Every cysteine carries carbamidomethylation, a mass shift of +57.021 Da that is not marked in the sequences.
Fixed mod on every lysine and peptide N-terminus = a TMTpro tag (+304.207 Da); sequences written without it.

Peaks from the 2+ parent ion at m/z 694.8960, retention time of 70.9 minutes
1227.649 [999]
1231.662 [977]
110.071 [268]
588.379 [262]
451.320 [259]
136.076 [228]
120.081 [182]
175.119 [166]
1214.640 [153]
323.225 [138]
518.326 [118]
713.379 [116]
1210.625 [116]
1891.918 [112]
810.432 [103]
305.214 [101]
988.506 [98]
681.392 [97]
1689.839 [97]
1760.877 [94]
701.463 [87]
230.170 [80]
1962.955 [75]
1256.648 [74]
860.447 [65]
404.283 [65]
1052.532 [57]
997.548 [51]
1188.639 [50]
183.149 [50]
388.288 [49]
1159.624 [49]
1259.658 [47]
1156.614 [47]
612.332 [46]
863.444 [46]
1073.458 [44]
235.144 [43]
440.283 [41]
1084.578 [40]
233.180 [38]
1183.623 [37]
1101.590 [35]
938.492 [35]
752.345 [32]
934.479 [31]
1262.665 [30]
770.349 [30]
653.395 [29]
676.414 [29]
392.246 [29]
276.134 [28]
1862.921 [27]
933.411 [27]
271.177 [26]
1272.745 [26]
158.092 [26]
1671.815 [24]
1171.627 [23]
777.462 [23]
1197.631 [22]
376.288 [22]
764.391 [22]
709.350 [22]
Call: SGYTFQLLR
Estimated confidence: 99%
Mods: only the fixed ones
Molecular formula: C58[13C]7H102N14[15N]2O17
Bonds covered: 7 of 8
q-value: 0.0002
Precursor neutral mass: 1387.777 Da
Fragment annotation:
imm(Y)	136.076
imm(F)	120.081
y1	175.119
b4	713.379
whole tag	305.214
b6	988.506
b5	860.447
y8	997.548
b3	612.332
b7	1101.590
y5	676.414
b1	392.246
y2-NH3	271.177
y1-NH3	158.092
y6	777.462

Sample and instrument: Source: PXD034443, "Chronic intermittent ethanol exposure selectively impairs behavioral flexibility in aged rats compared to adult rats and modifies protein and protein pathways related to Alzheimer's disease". Source organism: Rattus norvegicus. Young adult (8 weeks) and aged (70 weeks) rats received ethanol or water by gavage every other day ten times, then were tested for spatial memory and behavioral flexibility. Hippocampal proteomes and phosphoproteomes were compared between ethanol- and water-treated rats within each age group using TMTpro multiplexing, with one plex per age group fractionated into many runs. Sample conditions: material: hippocampus; time: young adult (8 weeks old at start); tmt mix: ethanol gavage and water gavage rats; fraction: 13. The peptides come from proteins digested with trypsin. The spectra were recorded on Q Exactive HF.